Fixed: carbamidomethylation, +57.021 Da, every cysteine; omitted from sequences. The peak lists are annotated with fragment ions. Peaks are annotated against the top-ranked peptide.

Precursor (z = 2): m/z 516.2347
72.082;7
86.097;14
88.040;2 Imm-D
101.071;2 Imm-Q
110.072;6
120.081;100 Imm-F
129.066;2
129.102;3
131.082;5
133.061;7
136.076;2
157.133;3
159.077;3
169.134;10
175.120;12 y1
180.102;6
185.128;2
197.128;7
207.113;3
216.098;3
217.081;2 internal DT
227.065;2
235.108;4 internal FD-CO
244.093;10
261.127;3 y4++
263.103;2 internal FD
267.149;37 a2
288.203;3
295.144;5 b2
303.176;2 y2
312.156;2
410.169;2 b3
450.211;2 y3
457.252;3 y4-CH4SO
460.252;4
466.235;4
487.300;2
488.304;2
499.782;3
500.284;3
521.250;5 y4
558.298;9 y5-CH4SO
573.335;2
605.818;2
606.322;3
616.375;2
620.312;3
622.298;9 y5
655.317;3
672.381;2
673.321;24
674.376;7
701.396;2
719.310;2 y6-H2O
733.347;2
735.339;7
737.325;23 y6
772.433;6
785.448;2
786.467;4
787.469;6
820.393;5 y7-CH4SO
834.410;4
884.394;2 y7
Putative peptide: FFDTAM[+15.9949]QR
Est. probability: 0.99
Modifications: oxidation on M6
Elemental formula: C45H66N12O14S
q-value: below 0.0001
Taxon: Frankia alni

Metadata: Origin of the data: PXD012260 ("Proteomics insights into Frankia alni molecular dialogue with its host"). The sample derives from Frankia alni ACN14a. Recorded for this sample: strain: ACN14a. Proteins were subjected to digestion with trypsin. The data come from Q Exactive.